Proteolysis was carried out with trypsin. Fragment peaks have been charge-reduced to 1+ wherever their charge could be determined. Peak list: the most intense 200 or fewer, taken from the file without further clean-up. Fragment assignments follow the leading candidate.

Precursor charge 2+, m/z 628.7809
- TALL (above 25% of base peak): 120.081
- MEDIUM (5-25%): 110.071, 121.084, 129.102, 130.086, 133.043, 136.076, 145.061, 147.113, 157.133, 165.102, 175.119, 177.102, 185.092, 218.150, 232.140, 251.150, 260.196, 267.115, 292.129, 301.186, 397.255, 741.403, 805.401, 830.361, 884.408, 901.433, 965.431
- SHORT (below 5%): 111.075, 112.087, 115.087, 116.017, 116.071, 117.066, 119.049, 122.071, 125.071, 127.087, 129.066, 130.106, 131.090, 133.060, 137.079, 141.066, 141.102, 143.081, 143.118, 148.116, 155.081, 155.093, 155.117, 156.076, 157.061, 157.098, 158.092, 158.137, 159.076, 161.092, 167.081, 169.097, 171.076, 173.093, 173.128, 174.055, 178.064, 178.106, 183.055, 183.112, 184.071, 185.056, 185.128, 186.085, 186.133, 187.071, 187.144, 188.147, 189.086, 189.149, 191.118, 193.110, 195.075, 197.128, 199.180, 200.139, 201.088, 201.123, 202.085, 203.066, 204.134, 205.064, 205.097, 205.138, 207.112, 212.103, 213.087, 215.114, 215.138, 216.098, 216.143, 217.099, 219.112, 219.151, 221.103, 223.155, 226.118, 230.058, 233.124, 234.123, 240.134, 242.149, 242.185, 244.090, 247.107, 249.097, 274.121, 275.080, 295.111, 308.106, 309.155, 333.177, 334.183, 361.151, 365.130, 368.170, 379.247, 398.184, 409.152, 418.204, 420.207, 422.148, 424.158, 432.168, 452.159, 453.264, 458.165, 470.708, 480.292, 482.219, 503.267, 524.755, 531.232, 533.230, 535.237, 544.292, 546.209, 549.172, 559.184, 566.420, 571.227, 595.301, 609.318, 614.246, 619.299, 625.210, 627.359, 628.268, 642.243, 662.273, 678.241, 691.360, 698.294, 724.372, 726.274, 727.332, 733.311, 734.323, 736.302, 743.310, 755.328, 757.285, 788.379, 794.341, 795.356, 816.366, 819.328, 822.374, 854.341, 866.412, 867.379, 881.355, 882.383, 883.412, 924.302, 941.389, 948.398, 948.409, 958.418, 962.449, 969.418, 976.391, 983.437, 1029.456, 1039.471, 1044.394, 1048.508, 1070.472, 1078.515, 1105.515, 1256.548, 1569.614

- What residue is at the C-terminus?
  K = lysine.

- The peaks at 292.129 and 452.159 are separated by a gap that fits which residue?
  Taking the difference yields 160.030, in agreement with cysteine (C) with carbamidomethylation, residue mass 160.031.

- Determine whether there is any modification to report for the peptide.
  Yes, the peptide has carbamidomethylation on C4 and oxidation on M7.

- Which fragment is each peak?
  110.071 is immonium H; 111.075 is immonium H iso1; 117.066 is a_2; 120.081 is immonium F; 121.084 is immonium F iso1; 129.102 is y_1-H2O; 130.086 is y_1-NH3; 130.106 is y_1-H2O iso1; 131.090 is y_1-NH3 iso1; 133.043 is immonium C(cam); 145.061 is b_2; 147.113 is y_1; 148.116 is y_1 iso1; 242.185 is y_2-H2O; 260.196 is y_2; 274.121 is b_3-H2O; 292.129 is b_3; 365.130 is internal GFC[Carbamidomethyl]; 379.247 is y_3-H2O; 397.255 is y_3; 398.184 is internal M[Oxidation]HL; 409.152 is internal NFM[Oxidation]; 422.148 is internal FC[Carbamidomethyl]N; 432.168 is internal FM[Oxidation]H; 452.159 is b_4; 480.292 is y_4-CH4SO; 544.292 is y_4; 546.209 is internal NFM[Oxidation]H; 549.172 is b_5-NH3; 627.359 is y_5-CH4SO; 691.360 is y_5; 741.403 is y_6-CH4SO; 788.379 is y_6-NH3; 805.401 is y_6; 901.433 is y_7-CH4SO; 948.409 is y_7-NH3; 965.431 is y_7; 1048.508 is y_8-CH4SO; 1256.548 is prec

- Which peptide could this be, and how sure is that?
  SGFC[Carbamidomethyl]NFM[Oxidation]HLK
Certainty: confident

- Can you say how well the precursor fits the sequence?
  Taking 628.7812 as the calculated m/z, the error equals -0.4 ppm.

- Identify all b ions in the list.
  b2, b3 and b4.

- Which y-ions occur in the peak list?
  y1, y2, y3, y4, y5, y6 and y7.

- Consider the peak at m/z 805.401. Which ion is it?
  The ion at m/z 805.401 is y_6, corresponding to the last 6 residues (NFMHLK), charge 1+.